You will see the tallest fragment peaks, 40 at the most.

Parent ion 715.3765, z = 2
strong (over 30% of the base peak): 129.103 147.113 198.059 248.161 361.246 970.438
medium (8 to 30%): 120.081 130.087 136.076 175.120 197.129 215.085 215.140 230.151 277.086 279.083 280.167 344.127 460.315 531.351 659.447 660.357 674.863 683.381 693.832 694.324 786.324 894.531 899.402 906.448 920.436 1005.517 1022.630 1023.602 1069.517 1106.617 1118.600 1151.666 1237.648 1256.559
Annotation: 147.113 is y1 +K; 248.161 is y2 +T; 361.246 is y3 +L; 460.315 is y4 +V; 531.351 is y5 +A; 894.531 is y8 +SYI; 786.324 is b6; 899.402 is b7 +I; 970.438 is b8 +A; 1069.517 is b9 +V; 129.103 is y1-H2O; 130.087 is y1-NH3; 230.151 is y2-H2O; 1106.617 is y10-CH4SO; 1237.648 is y11-CH4SO; 906.448 is b8-CH4SO; 1005.517 is b9-CH4SO; 1118.600 is b10-CH4SO; 683.381 is precursor-CH4SO²⁺; 136.076 is imm Y
Peptide candidates: {"KMM[Oxidation]ESYIAVLTK": "75%", "KM[Oxidation]MESYIAVLTK": "20%"}
Positional isomers that this scan does not fully resolve.

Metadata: Sample source (organism): Homo sapiens. Fragmented using HCD.